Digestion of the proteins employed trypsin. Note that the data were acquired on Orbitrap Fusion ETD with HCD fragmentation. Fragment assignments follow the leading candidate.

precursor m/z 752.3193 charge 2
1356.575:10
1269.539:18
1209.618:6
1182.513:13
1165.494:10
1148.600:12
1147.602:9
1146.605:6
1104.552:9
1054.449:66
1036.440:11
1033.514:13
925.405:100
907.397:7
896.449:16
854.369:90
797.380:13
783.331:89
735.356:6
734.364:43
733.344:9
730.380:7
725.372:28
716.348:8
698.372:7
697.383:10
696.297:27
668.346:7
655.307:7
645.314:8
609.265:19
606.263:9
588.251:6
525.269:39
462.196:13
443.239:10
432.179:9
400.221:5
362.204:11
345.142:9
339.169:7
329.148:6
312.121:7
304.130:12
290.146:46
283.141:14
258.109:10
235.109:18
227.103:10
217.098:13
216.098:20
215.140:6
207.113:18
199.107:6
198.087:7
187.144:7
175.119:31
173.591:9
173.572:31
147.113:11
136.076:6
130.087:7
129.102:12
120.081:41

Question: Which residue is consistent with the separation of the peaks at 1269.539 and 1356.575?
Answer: Delta = 87.036; match: serine (S) (residue mass 87.032).

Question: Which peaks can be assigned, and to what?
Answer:
imm. F 120.081
y1 175.119
internal-SQ-H2O 198.087
a2 207.113
internal-SQ 216.098
b2-H2O 217.098
b2 235.109
internal-QE 258.109
y2 290.146
b3-H2O 304.130
internal-QEA 329.148
internal-SQE 345.142
y4 462.196
y5 609.265
y6 696.297
y7 783.331
y8 854.369
y9-H2O 907.397
y9 925.405
y10-H2O 1036.440
y10 1054.449
y11 1182.513
y12 1269.539
y13 1356.575

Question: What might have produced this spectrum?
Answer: FSSQEAASSFGDDR
Match confidence: secure
Alternative assignments: nothing close